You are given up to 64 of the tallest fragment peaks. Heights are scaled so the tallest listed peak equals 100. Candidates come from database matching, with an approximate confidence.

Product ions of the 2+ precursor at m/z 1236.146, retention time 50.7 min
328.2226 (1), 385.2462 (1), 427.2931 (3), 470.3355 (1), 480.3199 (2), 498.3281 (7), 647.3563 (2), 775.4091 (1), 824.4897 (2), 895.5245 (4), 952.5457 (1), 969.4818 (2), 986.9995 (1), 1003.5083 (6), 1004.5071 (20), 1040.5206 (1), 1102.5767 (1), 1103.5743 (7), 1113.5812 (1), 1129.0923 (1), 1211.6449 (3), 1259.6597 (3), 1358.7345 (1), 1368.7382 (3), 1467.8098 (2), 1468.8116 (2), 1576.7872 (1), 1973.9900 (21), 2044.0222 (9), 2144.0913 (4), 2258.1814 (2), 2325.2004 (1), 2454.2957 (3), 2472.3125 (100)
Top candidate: not identified
Neutral mass: 2470.277 Da

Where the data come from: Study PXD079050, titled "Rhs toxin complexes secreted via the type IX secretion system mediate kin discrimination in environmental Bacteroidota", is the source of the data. Biological source: Chryseobacterium nematophagum. The sample: material: culture supernatant (secreted proteins); genotype: wild type; time: overnight culture; extract: TCA precipitation. The protease here was trypsin. Measured on timsTOF HT.